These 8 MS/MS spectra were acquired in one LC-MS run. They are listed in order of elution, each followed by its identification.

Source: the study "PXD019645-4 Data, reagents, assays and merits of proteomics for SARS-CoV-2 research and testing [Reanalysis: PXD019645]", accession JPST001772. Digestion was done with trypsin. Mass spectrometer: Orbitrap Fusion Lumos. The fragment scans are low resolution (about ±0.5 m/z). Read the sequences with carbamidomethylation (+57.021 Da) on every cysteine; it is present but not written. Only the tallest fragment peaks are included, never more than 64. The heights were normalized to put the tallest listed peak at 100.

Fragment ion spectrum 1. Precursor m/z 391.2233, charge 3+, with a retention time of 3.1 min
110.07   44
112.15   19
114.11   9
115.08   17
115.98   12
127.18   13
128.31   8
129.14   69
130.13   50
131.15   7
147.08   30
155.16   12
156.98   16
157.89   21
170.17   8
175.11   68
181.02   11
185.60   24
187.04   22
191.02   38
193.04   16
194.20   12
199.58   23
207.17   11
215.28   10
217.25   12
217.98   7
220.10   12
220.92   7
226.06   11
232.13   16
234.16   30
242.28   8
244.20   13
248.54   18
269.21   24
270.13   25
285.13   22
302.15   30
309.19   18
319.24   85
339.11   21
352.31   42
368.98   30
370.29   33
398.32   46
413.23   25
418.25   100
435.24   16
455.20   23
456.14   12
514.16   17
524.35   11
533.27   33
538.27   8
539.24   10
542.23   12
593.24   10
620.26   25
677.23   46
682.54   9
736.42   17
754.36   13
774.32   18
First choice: RKLPGSDVSGR
Reliability: 99%
Calculated monoisotopic mass: 1170.6469 Da | Explained intensity: 41% | Bond coverage: 9 of 10
Fragment annotation: a1 = 129.14, y1 = 175.11, y2 = 232.13, b2 = 285.13, y3 = 319.24, y7^2+ = 339.11, a3 = 370.29, b3 = 398.32, y4 = 418.25, y5 = 533.27, y6 = 620.26, y7 = 677.23, b7-18 = 736.42, b7 = 754.36, y8 = 774.32

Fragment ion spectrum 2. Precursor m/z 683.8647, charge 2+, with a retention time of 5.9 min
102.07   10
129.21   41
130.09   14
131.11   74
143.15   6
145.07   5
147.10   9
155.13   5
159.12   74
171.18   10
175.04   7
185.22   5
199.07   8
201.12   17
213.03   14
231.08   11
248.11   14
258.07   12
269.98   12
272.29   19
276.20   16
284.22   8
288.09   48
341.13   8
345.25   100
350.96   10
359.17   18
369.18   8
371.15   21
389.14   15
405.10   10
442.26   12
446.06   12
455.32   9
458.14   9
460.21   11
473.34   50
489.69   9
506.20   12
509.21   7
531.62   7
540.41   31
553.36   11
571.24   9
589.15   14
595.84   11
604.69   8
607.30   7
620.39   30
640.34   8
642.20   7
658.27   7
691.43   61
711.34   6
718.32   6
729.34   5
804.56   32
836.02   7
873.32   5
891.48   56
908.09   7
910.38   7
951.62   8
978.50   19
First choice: SAETSSLAFKPTK
Reliability: 99%
Calculated monoisotopic mass: 1365.7140 Da | Explained intensity: 64% | Bond coverage: 12 of 12
Fragment annotation: y1-18 = 129.21, a2 = 131.11, y1 = 147.10, b2 = 159.12, y2-17 = 231.08, y2 = 248.11, b3 = 288.09, y3 = 345.25, b4-18 = 371.15, b4 = 389.14, y4-18 = 455.32, b5-18 = 458.14, y4 = 473.34, y10^2+ = 540.41, y5 = 620.39, y12^2+ = 640.34, b7-18 = 658.27, y6 = 691.43, b8-18 = 729.34, y7 = 804.56, y8 = 891.48, y9 = 978.50

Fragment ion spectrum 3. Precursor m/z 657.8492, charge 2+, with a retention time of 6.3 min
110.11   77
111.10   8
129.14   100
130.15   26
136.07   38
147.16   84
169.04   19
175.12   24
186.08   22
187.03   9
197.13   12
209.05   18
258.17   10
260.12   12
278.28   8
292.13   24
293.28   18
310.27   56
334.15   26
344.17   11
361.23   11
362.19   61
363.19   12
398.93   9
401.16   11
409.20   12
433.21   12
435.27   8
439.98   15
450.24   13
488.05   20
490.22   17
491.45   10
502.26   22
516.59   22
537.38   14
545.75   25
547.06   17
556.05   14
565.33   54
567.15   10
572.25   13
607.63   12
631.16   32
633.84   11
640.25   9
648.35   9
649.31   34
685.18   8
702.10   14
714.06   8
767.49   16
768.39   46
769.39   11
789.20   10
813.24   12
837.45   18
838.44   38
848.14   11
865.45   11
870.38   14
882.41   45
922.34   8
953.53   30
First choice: [-17.0265]-QIHANHETLLR
Reliability: 99%
Calculated monoisotopic mass: 1313.6840 Da | Explained intensity: 34% | Bond coverage: 8 of 10
Fragment annotation: H immonium = 110.11, y1 = 175.12, a2 = 197.13, a3 = 334.15, b3-18 = 344.17, b3 = 362.19, b3 13C = 363.19, y3 = 401.16, b4 = 433.21, y4 = 502.26, y9^2+ = 545.75, y5 = 631.16, y6 = 768.39, y6 13C = 769.39, b7 = 813.24, y7-17 = 865.45, y7 = 882.41, y8 = 953.53

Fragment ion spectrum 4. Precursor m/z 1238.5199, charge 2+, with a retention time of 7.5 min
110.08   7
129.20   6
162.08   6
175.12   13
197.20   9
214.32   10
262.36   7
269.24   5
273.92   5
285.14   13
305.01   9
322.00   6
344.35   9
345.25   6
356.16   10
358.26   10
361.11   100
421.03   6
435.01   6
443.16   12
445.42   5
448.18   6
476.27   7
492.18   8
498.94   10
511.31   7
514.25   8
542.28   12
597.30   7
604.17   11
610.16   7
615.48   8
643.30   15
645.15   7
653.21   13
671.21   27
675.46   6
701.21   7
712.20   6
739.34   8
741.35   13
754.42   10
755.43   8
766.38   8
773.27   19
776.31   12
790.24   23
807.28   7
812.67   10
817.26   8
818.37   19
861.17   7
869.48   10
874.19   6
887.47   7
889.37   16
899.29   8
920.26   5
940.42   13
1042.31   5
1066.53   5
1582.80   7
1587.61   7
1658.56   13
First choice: SGCAASHFAVQECMAQHQDWR
Reliability: 99%
Calculated monoisotopic mass: 2475.0267 Da | Explained intensity: 46% | Bond coverage: 11 of 20
Fragment annotation: H immonium = 110.08, y1 = 175.12, b3 = 305.01, b4-18 = 358.26, y2 = 361.11, y3 = 476.27, y4 = 604.17, a7 = 643.30, b7-18 = 653.21, b7 = 671.21, y5 = 741.35, a8 = 790.24, b8 = 818.37, y6 = 869.48, b9 = 889.37, y7 = 940.42, y12 = 1587.61

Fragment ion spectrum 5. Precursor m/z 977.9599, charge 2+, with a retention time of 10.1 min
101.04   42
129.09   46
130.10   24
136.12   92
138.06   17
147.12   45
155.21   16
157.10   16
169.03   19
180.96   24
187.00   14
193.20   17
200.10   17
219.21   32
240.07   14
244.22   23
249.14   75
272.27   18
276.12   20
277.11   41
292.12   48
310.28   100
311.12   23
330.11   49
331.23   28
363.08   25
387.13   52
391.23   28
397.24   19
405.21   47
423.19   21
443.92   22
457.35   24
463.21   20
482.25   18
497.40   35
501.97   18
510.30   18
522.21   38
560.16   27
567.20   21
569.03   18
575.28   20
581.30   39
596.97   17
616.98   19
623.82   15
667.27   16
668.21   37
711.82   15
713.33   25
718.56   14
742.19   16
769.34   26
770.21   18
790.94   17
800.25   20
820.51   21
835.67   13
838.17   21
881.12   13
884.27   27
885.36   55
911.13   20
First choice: LYQAM[+15.9949]GYEVDTSSAIYK
Reliability: 99%
Calculated monoisotopic mass: 1953.9030 Da | Explained intensity: 39% | Bond coverage: 9 of 16
Fragment annotation: y1-18 = 129.09, Y immonium = 136.12, y1 = 147.12, a2 = 249.14, b2 = 277.11, y2-18 = 292.12, y2 = 310.28, b3-18 = 387.13, b3 = 405.21, y3 = 423.19, y5 = 581.30, y6 = 668.21, y7 = 769.34, y8 = 884.27

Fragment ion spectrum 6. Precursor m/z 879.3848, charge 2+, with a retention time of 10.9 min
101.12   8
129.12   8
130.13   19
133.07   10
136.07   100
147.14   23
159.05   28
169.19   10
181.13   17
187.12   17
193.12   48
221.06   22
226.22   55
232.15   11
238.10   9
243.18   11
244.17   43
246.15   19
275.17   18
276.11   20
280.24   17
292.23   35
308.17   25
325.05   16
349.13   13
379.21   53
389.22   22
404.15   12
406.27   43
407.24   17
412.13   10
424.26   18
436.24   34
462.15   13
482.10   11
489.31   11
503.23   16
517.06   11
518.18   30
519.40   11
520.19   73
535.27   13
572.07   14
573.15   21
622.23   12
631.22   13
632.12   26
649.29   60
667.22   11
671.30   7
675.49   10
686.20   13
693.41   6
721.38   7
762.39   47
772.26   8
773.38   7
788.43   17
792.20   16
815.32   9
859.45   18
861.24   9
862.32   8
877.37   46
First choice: VSGYQWCDIENCVK
Reliability: 99%
Calculated monoisotopic mass: 1756.7549 Da | Explained intensity: 51% | Bond coverage: 12 of 13
Fragment annotation: y1-18 = 129.12, y1-17 = 130.13, Y immonium = 136.07, y1 = 147.14, W immonium = 159.05, b2-18 = 169.19, b2 = 187.12, b3 = 244.17, y2 = 246.15, a4 = 379.21, b4-18 or y3-17 = 389.22, y3 = 406.27, b4 = 407.24, y4-17 = 503.23, b5-17 = 518.18, y4 = 520.19, b5 = 535.27, y5 = 649.29, a6 = 693.41, b6 = 721.38, y6 = 762.39, y7 = 877.37

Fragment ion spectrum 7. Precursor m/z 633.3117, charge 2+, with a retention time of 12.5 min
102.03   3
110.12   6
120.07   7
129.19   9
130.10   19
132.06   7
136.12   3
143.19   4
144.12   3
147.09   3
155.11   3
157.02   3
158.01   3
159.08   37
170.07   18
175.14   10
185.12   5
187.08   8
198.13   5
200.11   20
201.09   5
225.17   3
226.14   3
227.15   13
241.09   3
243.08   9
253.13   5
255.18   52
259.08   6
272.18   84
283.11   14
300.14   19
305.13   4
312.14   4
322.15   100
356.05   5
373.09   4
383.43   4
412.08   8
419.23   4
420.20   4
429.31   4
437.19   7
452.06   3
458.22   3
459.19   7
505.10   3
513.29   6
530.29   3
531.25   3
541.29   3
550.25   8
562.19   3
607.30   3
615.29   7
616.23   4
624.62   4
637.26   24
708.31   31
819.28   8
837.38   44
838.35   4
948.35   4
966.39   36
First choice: WLEEASIDFR
Reliability: 99%
Calculated monoisotopic mass: 1264.6088 Da | Explained intensity: 56% | Bond coverage: 8 of 9
Fragment annotation: F immonium = 120.07, y1-18 = 157.02, y1-17 = 158.01, y1 = 175.14, a2 = 272.18, b2-17 = 283.11, b2 = 300.14, y2-17 = 305.13, y2 = 322.15, y3-17 = 420.20, b3 = 429.31, y3 = 437.19, a4 = 530.29, y4 = 550.25, y5 = 637.26, y6 = 708.31, y7-18 = 819.28, y7 = 837.38, y7 13C = 838.35, y8-18 = 948.35, y8 = 966.39

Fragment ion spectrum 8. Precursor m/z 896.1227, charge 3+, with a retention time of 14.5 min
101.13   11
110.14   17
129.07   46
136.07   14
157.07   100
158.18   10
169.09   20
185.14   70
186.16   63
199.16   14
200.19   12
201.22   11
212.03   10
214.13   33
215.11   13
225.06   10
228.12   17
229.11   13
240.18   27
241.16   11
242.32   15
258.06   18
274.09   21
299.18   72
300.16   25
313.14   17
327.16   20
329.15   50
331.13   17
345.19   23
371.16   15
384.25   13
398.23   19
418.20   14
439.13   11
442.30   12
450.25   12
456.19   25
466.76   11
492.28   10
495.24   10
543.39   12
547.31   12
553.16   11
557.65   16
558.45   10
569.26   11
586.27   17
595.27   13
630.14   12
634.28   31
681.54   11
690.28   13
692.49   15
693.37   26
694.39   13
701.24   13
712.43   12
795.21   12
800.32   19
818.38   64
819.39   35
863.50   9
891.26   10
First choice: AINVDLQSDAALQVDISDALSERDK
Reliability: 90%
Calculated monoisotopic mass: 2685.3457 Da | Explained intensity: 37% | Bond coverage: 8 of 24
Fragment annotation: y1-18 = 129.07, a2 = 157.07, b2 = 185.14, y4^2+ = 274.09, b3 = 299.18, b4 = 398.23, y3 = 418.20, b5-18 = 495.24, y4 = 547.31, y5 = 634.28, y14^2+ = 795.21, y7 = 818.38, y7 13C = 819.39